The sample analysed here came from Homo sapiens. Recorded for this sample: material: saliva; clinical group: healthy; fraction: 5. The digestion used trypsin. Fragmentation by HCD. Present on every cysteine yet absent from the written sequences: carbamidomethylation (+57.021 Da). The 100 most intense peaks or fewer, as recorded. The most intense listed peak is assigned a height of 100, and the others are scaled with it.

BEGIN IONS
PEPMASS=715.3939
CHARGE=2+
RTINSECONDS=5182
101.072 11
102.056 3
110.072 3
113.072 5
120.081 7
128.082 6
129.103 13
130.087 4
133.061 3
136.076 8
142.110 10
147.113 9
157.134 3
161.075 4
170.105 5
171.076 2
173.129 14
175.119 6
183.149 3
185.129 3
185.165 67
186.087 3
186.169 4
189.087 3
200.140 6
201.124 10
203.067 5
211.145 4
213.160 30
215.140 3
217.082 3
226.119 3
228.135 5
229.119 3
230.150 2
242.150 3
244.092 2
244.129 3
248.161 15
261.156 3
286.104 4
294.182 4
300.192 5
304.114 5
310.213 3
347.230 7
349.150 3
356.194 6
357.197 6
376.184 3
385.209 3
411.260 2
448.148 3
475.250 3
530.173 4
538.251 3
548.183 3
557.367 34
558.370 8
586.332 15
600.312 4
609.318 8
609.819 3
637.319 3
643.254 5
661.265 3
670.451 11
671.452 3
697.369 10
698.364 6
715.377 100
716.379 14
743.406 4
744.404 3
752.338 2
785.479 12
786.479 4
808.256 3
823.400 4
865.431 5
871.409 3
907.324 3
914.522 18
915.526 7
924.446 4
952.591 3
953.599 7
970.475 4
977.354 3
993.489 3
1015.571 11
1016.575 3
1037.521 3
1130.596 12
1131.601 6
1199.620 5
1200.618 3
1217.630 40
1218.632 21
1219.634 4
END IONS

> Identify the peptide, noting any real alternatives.
VLSN[Deamidated]TEDLPLVTK 99%

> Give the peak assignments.
147.113 (y1), 248.161 (y2), 347.230 (y3), 557.367 (y5), 670.451 (y6), 785.479 (y7), 914.522 (y8), 1015.571 (y9), 1130.596 (y10), 1217.630 (y11), 609.318 (y11 2+), 213.160 (b2), 300.192 (b3), 970.475 (b9), 129.103 (y1-H2O), 130.087 (y1-NH3), 230.150 (y2-H2O), 1199.620 (y11-H2O), 600.312 (y11-H2O 2+), 185.165 (a2), 173.129 (int. LS-CO), 183.149 (int. LP-CO), 189.087 (int. N[Deamidated]T-CO), 201.124 (int. LS), 203.067 (int. SN[Deamidated]), 211.145 (int. LP), 217.082 (int. N[Deamidated]T), 229.119 (int. DL), 286.104 (int. SN[Deamidated]T-H2O), 304.114 (int. SN[Deamidated]T), 310.213 (int. PLV), 411.260 (int. PLVT), 102.056 (imm(E)), 186.169 (a2 M+1), 558.370 (y5 M+1), 609.819 (y11 2+ M+1), 671.452 (y6 M+1), 786.479 (y7 M+1), 915.526 (y8 M+1), 1016.575 (y9 M+1), 1131.601 (y10 M+1), 1200.618 (y11-H2O M+1), 1218.632 (y11 M+1), 1219.634 (y11 M+2)

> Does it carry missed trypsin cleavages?
Count: 0.

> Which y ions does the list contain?
y1, y2, y3, y5, y6, y7, y8, y9, y10 and y11.